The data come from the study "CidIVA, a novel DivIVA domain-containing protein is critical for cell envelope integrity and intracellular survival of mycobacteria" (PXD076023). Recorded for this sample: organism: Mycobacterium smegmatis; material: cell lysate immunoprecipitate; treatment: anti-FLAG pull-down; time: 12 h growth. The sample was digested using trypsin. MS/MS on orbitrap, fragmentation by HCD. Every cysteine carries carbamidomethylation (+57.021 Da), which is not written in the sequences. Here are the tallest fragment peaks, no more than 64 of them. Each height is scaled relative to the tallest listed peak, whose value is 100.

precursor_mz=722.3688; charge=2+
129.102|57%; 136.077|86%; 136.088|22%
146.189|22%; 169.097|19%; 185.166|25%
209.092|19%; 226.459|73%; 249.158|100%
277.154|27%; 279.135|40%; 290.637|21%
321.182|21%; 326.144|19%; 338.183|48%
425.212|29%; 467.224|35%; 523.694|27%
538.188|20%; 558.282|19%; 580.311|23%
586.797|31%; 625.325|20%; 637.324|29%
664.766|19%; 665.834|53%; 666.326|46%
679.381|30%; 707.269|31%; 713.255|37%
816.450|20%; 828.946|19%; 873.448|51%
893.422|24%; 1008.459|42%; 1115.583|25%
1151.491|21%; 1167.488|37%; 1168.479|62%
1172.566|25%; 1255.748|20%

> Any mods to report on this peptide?
None.

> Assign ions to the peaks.
338.183 y2 +YR, 467.224 y3 +E, 580.311 y4 +I, 679.381 y5 +V, 816.450 y6 +H, 873.448 y7 +G, 558.282 y10++ +GGQ, 1172.566 y11 +G, 586.797 y11++, 637.324 y12++ +T, 665.834 y13++ +G, 425.212 b6-H2O, 136.077 imm. Y

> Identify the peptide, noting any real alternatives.
IGTGGGQGHVIEYR [almost certain]